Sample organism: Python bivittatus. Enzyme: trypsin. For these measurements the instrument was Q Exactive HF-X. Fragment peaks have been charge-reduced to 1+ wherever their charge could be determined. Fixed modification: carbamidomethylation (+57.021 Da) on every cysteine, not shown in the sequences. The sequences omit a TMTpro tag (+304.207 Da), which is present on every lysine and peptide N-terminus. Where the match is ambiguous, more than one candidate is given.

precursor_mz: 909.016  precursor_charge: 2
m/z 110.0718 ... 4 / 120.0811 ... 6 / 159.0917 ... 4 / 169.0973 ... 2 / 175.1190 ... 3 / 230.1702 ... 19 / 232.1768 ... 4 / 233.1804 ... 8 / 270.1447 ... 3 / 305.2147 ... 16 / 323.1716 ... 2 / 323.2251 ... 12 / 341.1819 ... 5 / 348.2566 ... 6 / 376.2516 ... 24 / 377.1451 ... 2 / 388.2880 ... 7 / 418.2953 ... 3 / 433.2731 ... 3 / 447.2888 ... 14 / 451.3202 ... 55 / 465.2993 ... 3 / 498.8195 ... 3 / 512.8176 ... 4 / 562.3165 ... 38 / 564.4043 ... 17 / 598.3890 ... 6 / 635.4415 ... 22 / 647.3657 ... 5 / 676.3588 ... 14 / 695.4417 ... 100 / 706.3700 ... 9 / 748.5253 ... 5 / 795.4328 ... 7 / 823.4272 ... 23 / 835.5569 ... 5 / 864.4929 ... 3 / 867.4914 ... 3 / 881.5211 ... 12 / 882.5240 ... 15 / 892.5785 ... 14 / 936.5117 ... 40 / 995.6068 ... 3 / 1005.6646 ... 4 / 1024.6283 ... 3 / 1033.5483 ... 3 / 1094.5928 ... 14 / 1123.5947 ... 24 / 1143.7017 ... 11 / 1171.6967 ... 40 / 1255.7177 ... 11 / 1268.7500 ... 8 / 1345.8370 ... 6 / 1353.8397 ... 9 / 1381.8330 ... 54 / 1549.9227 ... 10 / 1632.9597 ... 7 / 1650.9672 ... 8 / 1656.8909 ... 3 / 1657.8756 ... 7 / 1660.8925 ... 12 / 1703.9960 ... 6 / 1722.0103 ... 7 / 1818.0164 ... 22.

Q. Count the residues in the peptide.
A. It contains 10 residues.

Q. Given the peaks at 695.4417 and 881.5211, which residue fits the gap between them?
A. Spacing 186.0794 -> tryptophan (W), residue mass 186.0793.

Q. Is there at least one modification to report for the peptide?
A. Yes. The peptide carries the following: deamidation on N3.

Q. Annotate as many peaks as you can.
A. y1 (451.3202); y2 (598.3890); y3 (695.4417); y4 (881.5211); y7 (1255.7177); b1 (376.2516); b2 (447.2888); b3 (562.3165); b4 (676.3588); b5 (823.4272); b6 (936.5117); y4-NH3 (864.4929); a1 (348.2566); a5 (795.4328); int(N[Deamidated]NF) (377.1451); imm. F (120.0811); imm. W (159.0917); whole tag (305.2147)

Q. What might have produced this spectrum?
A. AAN[Deamidated]NFLWPFK
Est. probability: 99%

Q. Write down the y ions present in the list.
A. y1, y2, y3, y4 and y7.

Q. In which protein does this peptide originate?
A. Large ribosomal subunit protein uL30 (RPL7, A0A9F2NHL4), residues 213 to 222.

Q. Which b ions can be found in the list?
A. b1, b2, b3, b4, b5 and b6.